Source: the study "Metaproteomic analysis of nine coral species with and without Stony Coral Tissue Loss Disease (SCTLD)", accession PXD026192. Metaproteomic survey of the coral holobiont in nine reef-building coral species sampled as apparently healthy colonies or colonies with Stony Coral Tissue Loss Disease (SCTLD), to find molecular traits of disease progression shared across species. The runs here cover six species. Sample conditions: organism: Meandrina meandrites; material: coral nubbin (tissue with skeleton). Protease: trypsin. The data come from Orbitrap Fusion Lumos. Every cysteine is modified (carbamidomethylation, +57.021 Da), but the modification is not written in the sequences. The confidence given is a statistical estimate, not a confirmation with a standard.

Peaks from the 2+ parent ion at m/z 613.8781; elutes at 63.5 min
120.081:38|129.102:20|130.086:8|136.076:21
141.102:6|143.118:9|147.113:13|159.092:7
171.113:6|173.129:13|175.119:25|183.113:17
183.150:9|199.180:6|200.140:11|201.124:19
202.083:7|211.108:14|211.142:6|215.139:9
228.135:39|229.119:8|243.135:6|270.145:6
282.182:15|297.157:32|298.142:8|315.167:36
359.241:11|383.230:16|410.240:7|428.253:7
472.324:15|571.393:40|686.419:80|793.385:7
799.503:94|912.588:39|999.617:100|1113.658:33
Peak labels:
175.12,y1 +R
359.24,y3 +AI
472.32,y4 +L
571.39,y5 +V
686.42,y6 +D
799.50,y7 +L
912.59,y8 +L
999.62,y9 +S
1113.66,y10 +N
228.14,b2 +IN
315.17,b3 +S
428.25,b4 +L
211.11,b2-NH3
297.16,b3-H2O
298.14,b3-NH3
410.24,b4-H2O
200.14,a2
173.13,internal-SL-CO
183.11,internal-SL-H2O
201.12,internal-SL
202.08,internal-NS
229.12,internal-LD
Putative peptide: INSLLDVLAIR 99%
Modifications: none
Precursor error: +1.8 ppm
Explained intensity: 76%
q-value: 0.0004
Measured neutral mass: 1225.742 Da
Order not fixed by the main ion series: A9-I10